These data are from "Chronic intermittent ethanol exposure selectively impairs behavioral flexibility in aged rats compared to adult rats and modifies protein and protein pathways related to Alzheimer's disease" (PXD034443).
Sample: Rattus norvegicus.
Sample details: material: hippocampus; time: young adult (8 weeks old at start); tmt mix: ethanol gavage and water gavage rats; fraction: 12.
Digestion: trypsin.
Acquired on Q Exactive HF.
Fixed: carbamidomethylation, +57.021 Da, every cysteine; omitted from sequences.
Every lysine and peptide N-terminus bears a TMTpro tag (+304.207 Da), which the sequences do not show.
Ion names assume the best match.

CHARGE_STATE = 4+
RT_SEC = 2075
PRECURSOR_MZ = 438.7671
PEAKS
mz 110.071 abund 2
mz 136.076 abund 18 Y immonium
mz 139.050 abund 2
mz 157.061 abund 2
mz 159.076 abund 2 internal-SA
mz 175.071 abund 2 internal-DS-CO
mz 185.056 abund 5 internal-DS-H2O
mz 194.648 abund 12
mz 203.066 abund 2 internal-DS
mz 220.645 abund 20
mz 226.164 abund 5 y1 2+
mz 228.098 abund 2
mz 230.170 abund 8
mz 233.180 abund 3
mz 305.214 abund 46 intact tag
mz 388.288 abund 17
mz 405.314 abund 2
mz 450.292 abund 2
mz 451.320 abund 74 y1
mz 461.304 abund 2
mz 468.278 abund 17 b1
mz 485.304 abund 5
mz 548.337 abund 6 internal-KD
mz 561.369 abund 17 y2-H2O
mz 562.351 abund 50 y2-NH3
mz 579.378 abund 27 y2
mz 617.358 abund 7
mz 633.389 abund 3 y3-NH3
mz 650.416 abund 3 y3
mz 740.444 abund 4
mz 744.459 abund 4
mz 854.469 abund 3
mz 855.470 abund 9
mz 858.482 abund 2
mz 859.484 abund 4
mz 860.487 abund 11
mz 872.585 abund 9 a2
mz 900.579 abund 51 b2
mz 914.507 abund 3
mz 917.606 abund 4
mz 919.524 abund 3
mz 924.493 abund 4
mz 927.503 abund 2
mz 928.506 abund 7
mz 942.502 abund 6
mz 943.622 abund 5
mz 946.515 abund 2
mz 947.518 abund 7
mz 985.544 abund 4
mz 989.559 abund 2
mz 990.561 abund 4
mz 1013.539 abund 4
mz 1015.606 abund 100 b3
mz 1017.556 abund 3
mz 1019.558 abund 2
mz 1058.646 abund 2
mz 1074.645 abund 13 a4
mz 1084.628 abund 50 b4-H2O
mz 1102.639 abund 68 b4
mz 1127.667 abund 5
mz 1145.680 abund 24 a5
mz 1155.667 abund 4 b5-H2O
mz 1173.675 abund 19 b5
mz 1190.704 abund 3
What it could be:
1. YKDSAQK (confidence 99%)
Molecular formula: C60[13C]21H133N13[15N]6O22 | Error: -0.4 ppm | Protein match: Sodium/potassium-transporting ATPase subunit beta-1 (Atp1b1, P07340) | Location: 112-118 | Protein's organism: Rattus norvegicus | Measured neutral mass: 1751.039 Da | Order taken from the database: none